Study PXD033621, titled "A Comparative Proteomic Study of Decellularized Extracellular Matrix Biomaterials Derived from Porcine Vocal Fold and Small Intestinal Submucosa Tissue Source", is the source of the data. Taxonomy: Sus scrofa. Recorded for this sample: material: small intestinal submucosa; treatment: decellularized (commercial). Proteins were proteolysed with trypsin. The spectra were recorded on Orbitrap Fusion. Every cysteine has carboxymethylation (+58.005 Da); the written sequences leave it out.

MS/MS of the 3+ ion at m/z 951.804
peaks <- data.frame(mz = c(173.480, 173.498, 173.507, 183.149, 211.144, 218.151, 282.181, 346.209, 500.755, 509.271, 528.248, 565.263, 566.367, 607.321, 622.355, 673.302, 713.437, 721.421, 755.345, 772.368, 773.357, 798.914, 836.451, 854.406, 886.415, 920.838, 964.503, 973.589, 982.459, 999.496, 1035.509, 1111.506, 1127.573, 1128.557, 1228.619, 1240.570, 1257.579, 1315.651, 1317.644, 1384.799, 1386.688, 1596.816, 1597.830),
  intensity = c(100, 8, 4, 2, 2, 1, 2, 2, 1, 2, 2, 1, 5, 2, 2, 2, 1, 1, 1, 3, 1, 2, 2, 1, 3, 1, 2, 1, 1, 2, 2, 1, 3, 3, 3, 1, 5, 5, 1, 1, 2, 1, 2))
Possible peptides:
1. NPNAM(diox)LVNLEEPLASTYQDVLYQAK [strong, 85%]
Calculated monoisotopic mass: 2852.3902 Da
Backbone bonds with an ion: 17 of 24
Neutral mass: 2852.390 Da
Residues whose order the peaks leave open: N1-L6, P12-L13, A24-K25
Fragment assignments: 218.151 -> y2 | 346.209 -> y3 | 509.271 -> y4 | 622.355 -> y5 | 721.421 -> y6 | 836.451 -> y7 | 964.503 -> y8 | 1127.573 -> y9 | 1228.619 -> y10 | 1315.651 -> y11 | 1386.688 -> y12 | 1596.816 -> y14 | 798.914 -> y14^2+ | 673.302 -> b6 | 772.368 -> b7 | 886.415 -> b8 | 999.496 -> b9 | 1128.557 -> b10 | 1257.579 -> b11 | 755.345 -> b7-NH3 | 982.459 -> b9-NH3 | 1111.506 -> b10-NH3 | 1240.570 -> b11-NH3 | 282.181 -> PLA internal | 1597.830 -> y14 iso1